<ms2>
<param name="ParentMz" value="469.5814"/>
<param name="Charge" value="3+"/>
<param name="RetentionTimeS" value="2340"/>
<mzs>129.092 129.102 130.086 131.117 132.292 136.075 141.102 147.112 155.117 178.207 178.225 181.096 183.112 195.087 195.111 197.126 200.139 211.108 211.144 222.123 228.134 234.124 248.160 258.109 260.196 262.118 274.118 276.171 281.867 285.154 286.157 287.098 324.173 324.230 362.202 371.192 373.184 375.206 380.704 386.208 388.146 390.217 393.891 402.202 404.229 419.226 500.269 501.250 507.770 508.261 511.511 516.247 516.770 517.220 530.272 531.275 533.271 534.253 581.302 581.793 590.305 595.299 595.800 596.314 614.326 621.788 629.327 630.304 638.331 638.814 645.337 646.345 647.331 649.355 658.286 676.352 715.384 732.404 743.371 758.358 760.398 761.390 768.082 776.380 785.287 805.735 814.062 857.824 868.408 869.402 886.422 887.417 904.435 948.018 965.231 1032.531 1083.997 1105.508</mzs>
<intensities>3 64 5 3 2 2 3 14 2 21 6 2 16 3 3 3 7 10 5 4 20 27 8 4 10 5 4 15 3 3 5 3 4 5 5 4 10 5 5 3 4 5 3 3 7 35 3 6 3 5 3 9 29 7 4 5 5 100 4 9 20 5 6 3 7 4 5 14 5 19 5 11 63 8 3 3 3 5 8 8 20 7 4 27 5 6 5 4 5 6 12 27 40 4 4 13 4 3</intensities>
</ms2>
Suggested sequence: INFKQELN[+0.9840]GNTK
Probability: 0.99
Modified residues: deamidation on N8
Chemical formula: C61H99N17O21
Cleavages seen: 10 of 11
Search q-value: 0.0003
Annotation:
  147.112 y1
  248.160 y2
  362.202 y3
  419.226 y4
  534.253 y5
  647.331 y6
  324.173 y6(2+)
  776.380 y7
  904.435 y8
  1032.531 y9
  516.770 y9(2+)
  590.305 y10(2+)
  228.134 b2
  375.206 b3
  760.398 b6
  380.704 b6(2+)
  129.102 y1-18
  130.086 y1-17
  402.202 y4-17
  516.247 y5-18
  517.220 y5-17
  629.327 y6-18
  630.304 y6-17
  758.358 y7-18
  886.422 y8-18
  887.417 y8-17
  507.770 y9-18(2+)
  508.261 y9-17(2+)
  581.302 y10-18(2+)
  581.793 y10-17(2+)
  638.814 y11-17(2+)
  211.108 b2-17
  614.326 b5-17
  743.371 b6-17
  200.139 a2
  732.404 a6
  234.124 int NF-28
  258.109 int QE
  262.118 int NF
  276.171 int FK
  287.098 int N[+0.9840]GN
  371.192 int QEL
  388.146 int N[+0.9840]GNT
  390.217 int NFK
  404.229 int FKQ
  533.271 int FKQE

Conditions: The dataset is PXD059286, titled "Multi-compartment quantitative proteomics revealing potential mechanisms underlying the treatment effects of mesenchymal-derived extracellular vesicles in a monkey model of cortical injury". The sample originates from Macaca mulatta. The sample: material: depleted plasma; health: cortical injury of primary motor cortex; time: 14 days after injury (before second infusion). Cleavage enzyme: trypsin. Tandem mass spectra were obtained on Orbitrap Fusion Lumos by means of HCD fragmentation.